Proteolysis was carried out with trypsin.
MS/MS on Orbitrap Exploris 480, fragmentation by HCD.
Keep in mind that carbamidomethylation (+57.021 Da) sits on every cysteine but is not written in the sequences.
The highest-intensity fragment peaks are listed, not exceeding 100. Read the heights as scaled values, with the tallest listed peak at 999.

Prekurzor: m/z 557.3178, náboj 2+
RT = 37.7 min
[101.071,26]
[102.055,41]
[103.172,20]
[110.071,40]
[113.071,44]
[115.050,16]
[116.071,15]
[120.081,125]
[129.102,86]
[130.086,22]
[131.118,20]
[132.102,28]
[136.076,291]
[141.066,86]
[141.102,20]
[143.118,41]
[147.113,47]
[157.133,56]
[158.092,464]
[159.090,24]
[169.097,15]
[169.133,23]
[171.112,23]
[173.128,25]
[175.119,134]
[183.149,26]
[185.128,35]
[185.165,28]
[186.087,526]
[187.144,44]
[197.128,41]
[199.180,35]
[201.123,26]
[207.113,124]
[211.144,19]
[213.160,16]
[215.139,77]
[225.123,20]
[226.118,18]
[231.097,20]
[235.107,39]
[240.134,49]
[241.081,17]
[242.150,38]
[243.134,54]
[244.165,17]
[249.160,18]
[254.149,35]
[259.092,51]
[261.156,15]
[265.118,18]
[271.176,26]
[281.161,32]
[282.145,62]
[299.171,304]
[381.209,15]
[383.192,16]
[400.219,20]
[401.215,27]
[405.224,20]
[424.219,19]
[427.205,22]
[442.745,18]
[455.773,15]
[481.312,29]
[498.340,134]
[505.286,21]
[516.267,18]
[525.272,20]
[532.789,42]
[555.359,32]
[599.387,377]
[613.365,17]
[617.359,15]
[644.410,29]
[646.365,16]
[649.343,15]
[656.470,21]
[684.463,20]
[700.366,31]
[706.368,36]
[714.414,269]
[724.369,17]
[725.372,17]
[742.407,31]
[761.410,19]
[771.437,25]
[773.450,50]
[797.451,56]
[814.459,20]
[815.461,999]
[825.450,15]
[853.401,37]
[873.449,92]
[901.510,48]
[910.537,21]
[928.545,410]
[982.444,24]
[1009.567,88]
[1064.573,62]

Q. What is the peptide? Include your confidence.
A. NAITDTPLLR 99%

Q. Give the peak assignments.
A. 175.12: y1+, 498.34: y4+, 599.39: y5+, 714.41: y6+, 815.46: y7+, 928.55: y8+, 186.09: b2+, 299.17: b3+, 400.22: b4+, 481.31: y4-NH3+, 797.45: y7-H2O+, 910.54: y8-H2O+, 455.77: y8-H2O++, 281.16: b3-H2O+, 282.15: b3-NH3+, 383.19: b4-NH3+, 158.09: a2+, 271.18: a3+, 157.13: internal-AI-CO, 183.15: internal-PL-CO, 185.13: internal-AI, 187.14: internal-IT-CO, 197.13: internal-IT-H2O, 211.14: internal-PL, 215.14: internal-IT